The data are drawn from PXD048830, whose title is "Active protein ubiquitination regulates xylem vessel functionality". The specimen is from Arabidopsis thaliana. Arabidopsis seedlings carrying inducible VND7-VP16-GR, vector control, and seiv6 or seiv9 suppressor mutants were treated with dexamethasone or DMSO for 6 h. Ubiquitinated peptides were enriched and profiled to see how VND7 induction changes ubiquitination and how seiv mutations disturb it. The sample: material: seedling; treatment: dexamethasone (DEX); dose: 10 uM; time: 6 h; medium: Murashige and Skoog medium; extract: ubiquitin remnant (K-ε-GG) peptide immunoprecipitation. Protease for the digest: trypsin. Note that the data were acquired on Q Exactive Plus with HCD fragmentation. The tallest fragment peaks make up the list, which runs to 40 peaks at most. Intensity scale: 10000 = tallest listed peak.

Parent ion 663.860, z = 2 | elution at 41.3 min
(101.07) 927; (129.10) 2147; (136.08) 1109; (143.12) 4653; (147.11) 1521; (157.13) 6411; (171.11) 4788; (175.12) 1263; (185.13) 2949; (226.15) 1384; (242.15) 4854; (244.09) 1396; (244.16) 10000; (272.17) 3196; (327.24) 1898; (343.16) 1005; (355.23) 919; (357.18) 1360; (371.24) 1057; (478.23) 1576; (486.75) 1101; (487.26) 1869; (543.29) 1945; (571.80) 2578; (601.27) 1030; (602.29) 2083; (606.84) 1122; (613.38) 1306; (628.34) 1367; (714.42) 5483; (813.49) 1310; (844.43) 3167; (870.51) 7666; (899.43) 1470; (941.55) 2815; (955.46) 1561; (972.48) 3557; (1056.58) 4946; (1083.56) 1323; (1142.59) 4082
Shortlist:
  ALGLQK(gg)DGWPK 99%
Intensity explained: 66%; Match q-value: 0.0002; Neutral mass: 1325.705 Da; Stretches of unproven order: G8-W9
What each peak is: {"Imm-Q": 101.07, "y1-H2O": 129.10, "int(LG-CO)": 143.12, "y1": 147.11, "a2": 157.13, "int(LG)": 171.11, "b2": 185.13, "y2-H2O": 226.15, "b3": 242.15, "y2": 244.16, "a4": 327.24, "b4": 355.23, "y7-NH3(2+)": 478.23, "y7(2+)": 486.75, "y4": 487.26, "y8(2+)": 543.29, "y9(2+)": 571.80, "int(K(gg)DGW)": 601.27, "y5": 602.29, "y10(2+)": 628.34, "y6": 844.43, "y7-NH3": 955.46, "y7": 972.48, "b9": 1083.56, "y9": 1142.59}